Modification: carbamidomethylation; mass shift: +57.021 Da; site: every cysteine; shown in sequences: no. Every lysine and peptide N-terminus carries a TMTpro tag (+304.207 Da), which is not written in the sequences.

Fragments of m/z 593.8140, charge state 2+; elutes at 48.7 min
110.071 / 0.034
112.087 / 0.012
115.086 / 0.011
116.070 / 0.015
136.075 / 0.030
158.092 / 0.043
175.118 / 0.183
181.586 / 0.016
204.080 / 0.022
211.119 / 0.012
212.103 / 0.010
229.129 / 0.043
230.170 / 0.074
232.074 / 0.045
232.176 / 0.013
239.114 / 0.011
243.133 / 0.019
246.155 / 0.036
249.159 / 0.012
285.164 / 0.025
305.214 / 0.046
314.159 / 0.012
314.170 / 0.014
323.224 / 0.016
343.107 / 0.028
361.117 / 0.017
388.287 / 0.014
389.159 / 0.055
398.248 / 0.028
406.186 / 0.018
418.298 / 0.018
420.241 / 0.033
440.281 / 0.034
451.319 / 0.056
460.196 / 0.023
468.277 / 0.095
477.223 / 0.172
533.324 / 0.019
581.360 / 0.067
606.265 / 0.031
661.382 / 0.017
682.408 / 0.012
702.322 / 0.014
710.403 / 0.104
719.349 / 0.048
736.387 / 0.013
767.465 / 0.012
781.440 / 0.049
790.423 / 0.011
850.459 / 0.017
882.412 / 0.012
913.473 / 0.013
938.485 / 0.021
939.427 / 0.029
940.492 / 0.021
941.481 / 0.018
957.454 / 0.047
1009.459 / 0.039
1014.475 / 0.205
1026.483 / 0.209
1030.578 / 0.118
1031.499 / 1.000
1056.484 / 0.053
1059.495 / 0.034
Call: YIEACAR [99%]
PTMs: only the fixed ones
Molecular formula: C45[13C]7H84N12[15N]2O15S
Calculated monoisotopic mass: 1185.6137 Da
Precursor error: -0.2 ppm
Explained intensity: 33%
Bonds covered: 6 of 6
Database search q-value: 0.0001
Species: Mus musculus
Ions assigned:
ion	m/z
imm. R-NH3	112.087
imm. Y	136.075
y1-NH3	158.092
y1	175.118
y2-NH3	229.129
y4 2+	239.114
y2	246.155
whole tag	305.214
internal IEA	314.170
internal EAC-H2O	343.107
internal EAC	361.117
y3-NH3	389.159
y3	406.186
a1	440.281
y4-NH3	460.196
b1	468.277
y4	477.223
b2	581.360
y5	606.265
a3	682.408
y6-NH3	702.322
b3	710.403
y6	719.349
b4	781.440

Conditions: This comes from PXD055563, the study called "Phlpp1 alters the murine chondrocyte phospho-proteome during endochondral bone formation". This sample is of Mus musculus origin. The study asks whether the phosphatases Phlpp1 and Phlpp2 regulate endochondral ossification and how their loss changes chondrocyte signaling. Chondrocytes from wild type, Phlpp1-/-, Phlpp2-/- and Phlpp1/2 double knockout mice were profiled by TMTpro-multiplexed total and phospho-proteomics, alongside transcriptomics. The digestion used trypsin. Acquisition was done on Orbitrap Fusion Lumos.